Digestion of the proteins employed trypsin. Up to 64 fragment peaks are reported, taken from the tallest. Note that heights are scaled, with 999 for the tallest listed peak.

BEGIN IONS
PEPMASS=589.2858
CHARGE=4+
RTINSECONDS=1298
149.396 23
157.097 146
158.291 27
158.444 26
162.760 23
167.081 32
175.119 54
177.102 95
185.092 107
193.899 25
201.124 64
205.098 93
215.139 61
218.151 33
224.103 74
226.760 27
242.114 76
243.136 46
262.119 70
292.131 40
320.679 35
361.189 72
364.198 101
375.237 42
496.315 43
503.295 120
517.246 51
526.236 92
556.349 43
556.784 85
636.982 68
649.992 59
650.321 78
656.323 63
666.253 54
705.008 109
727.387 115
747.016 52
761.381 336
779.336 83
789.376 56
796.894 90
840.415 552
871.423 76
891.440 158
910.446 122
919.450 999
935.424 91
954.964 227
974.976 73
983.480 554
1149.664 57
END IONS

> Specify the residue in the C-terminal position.
R = arginine.

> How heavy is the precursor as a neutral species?
The expression (m/z − 1.00728) × 4 evaluates to 2353.114 Da.

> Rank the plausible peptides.
* PSGFGAGTSAPRPQSNDSHQLSR - 99%

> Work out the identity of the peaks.
157.097 is a2+ | 167.081 is b2-H2O+ | 175.119 is y1+ | 177.102 is int GF-CO | 185.092 is b2+ | 201.124 is int LS | 205.098 is int GF | 224.103 is b3-H2O+ | 242.114 is b3+ | 243.136 is y6+++ | 262.119 is int GFG | 292.131 is int SGF | 320.679 is y5++ | 364.198 is y6++ | 375.237 is y3+ | 503.295 is y4+ | 517.246 is b6+ | 636.982 is y18+++ | 656.323 is b14++ | 705.008 is y20+++ | 727.387 is y6+ | 761.381 is y13++ | 796.894 is y14++ | 840.415 is y15++ | 910.446 is y17-H2O++ | 919.450 is y17++ | 954.964 is y18++ | 974.976 is y19-NH3++ | 983.480 is y19++

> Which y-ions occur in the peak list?
y1, y3, y4, y5, y6, y13, y14, y15, y17, y18, y19 and y20.

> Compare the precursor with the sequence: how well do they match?
m/z (calc) = 589.2863; error = -0.8 ppm.

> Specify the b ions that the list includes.
b2, b3, b6 and b14.

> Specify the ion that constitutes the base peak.
The m/z 919.450 peak is y17++, meaning the last 17 residues (GTSAPRPQSNDSHQLSR), charge 2+.